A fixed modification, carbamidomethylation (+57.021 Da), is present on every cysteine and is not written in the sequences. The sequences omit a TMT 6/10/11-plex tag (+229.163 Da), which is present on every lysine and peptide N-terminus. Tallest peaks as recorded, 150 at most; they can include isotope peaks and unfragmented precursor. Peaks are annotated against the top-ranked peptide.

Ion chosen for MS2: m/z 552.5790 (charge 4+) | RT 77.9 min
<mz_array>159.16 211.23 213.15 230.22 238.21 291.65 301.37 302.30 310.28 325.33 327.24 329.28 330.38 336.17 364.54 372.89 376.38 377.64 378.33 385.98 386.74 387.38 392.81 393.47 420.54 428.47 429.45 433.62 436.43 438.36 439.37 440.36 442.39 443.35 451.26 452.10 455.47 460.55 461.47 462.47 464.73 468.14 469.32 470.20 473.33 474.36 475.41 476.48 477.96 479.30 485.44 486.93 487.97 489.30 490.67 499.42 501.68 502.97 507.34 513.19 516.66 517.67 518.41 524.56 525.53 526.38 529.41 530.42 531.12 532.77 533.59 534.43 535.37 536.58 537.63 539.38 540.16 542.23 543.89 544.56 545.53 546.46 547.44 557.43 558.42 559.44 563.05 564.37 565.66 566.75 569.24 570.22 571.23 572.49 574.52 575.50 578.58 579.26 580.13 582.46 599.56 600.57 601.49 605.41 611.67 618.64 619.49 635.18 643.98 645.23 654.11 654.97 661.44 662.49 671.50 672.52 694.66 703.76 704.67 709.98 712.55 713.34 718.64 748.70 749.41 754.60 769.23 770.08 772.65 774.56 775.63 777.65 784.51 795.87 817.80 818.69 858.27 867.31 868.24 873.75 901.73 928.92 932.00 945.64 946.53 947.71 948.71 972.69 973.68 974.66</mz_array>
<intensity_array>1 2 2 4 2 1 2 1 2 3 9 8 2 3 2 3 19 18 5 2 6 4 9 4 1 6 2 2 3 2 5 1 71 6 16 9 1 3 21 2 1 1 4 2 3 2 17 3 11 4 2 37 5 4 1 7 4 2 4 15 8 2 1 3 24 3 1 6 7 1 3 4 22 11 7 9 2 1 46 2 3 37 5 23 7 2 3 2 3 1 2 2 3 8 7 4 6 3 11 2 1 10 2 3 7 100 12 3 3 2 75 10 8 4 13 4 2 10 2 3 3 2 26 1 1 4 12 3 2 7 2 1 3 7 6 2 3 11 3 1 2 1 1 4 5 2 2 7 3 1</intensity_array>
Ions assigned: 376.38 y1, 475.41 y2, 574.52 y3, 392.81 y5^2, 461.47 y6^2, 525.53 y7^2, 618.64 y8^2, 654.11 y9^2, 718.64 y10^2, 769.23 y11^2, 513.19 y11^3, 329.28 b1, 428.47 b2, 499.42 b3, 600.57 b4, 671.50 b5, 772.65 b6, 972.69 b8, 486.93 b8^2, 580.13 b9^2, 867.31 b14^2, 557.43 y3-NH3, 477.96 b8-H2O^2, 429.45 b2 M+1, 476.48 y2 M+1, 558.42 y3-NH3 M+1, 601.49 b4 M+1, 672.52 b5 M+1, 973.68 b8 M+1
Likeliest peptide: VVATATEAWQHPLVVK [0.99]
Modifications: only the fixed ones
Elemental formula: C97[13C]8H169N23[15N]2O26
Monoisotopic mass: 2206.2880 Da
Bond coverage: 14 of 15
Neutral mass: 2206.287 Da

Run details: The sample was obtained from Synechococcus elongatus PCC 7942 = FACHB-805. Sample details: strain: PCC 7942; time: dusk; extract: insoluble pellet fraction. The digestion used trypsin. Setup: Orbitrap Fusion Lumos, CID. The fragment scans are low resolution (about ±0.5 m/z).